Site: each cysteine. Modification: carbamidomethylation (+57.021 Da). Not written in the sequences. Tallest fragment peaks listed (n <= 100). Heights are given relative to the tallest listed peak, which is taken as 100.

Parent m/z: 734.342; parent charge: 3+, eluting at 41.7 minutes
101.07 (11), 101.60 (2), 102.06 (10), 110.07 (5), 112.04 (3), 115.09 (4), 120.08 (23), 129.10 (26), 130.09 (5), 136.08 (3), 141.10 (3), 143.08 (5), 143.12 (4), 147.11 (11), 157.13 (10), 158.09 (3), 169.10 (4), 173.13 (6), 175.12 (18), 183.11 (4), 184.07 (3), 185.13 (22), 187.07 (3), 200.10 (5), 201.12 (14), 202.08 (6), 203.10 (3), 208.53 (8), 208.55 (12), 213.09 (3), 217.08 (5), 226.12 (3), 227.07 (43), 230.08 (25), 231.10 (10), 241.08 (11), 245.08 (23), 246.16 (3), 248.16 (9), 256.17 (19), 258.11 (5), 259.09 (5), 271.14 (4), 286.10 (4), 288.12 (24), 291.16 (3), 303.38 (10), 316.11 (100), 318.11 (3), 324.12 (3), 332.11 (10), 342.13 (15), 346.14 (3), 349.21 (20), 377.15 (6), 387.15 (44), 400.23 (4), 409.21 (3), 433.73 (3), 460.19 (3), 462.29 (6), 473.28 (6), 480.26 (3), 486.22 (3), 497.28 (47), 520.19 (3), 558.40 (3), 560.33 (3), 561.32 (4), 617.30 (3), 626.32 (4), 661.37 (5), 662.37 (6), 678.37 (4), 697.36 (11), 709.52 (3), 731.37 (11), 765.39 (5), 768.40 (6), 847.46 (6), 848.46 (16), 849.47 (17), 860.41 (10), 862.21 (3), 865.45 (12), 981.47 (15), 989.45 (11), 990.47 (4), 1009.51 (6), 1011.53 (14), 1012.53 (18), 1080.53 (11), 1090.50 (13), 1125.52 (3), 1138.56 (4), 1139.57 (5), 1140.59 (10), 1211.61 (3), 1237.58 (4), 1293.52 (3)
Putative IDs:
#1 EETLSEDMKEGSPAAEPPQR	0.99
Mods: none
Share of listed intensity explained: 18%
Bonds covered: 10 of 19
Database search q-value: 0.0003
Protein: Ankyrin 2 (ANK2, A0ABI7Y0V4)
Neutral mass: 2200.004 Da
Residues the ladder does not order: T3-K9, G11-S12, P18-Q19
Fragment ions: y4 (497.28), y1 (175.12), b3-H2O (342.13), y8 (865.45), Q immonium (101.07), b2-H2O (241.08), y6 (697.36), a1 (102.06), a2 (231.10), y10 (1009.51), y7 (768.40), b2 (259.09), y11 (1138.56), y5 (626.32), y3 (400.23), y4-NH3 (480.26), y1-NH3 (158.09)

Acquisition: Sample: Felis catus. Tissue homogenized in 8 M urea, reduced (TCEP), alkylated (iodoacetamide), trypsin digested, C18 cleaned; nanoLC DDA on Q Exactive HF, mostly 4 h gradients, three replicate runs per tissue. The sample was digested using trypsin. The mass spectrometer used was Q Exactive HF, with HCD as the fragmentation method.